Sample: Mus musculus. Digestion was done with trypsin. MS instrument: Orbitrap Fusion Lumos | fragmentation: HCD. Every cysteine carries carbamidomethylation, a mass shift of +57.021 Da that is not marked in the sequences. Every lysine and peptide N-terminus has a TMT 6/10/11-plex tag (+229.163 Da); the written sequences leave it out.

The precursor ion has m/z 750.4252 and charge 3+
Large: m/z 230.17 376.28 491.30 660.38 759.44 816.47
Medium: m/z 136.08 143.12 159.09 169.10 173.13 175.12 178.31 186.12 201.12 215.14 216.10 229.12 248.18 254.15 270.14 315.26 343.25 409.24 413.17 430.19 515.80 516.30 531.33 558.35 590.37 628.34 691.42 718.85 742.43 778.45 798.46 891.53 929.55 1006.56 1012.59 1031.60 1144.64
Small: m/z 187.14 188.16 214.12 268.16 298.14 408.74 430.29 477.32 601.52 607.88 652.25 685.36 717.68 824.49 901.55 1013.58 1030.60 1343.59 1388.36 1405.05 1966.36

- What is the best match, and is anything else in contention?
  ISTEVGITNVDLSTVDK (high, 99%)

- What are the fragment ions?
  816.47 [b6] | 230.17 [cleaved tag] | 376.28 [y1] | 660.38 [b4] | 491.30 [y2] | 759.44 [b5] | 929.55 [b7] | 201.12 [int LS] | 590.37 [y3] | 691.42 [y4] | 778.45 [y5] | 216.10 [int TN] | 343.25 [b1] | 1144.64 [b9] | 1006.56 [y7] | 891.53 [y6] | 315.26 [a1] | 1012.59 [b8-H2O] | 229.12 [int EV] | 430.19 [int TNVD] | 531.33 [b3] | 186.12 [int NV-CO] | 798.46 [b6-H2O] | 215.14 [int IT] | 173.13 [int LS-CO] | 901.55 [a7] | 214.12 [int NV] | 187.14 [int IT-CO] | 430.29 [b2] | 1030.60 [b8]

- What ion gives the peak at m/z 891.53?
  It is y6 at m/z 891.53: the last 6 residues (LSTVDK), charge 1+.